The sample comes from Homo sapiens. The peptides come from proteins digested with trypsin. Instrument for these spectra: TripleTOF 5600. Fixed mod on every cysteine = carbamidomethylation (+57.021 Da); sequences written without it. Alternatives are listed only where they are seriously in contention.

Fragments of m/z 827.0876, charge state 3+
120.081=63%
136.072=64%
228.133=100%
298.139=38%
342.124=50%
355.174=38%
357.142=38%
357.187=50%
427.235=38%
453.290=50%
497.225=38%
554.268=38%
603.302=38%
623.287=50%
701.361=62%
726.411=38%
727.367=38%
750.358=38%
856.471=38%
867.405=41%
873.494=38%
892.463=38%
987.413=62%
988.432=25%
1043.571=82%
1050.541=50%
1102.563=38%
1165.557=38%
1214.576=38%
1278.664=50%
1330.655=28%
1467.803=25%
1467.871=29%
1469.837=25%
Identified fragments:
b2 228.13
Imm-F 120.08
y9 1050.54
y11 1278.66
y7 892.46
b10 1102.56
y10 1165.56
Possible peptides:
1. VQEAVNYGLQVLDSAFEQLDIK, high, 90%
Molecular formula: C111H175N27O37
Monoisotopic mass: 2478.2642 Da
Precursor mass error: -9.4 ppm
Bonds covered: 6 of 21
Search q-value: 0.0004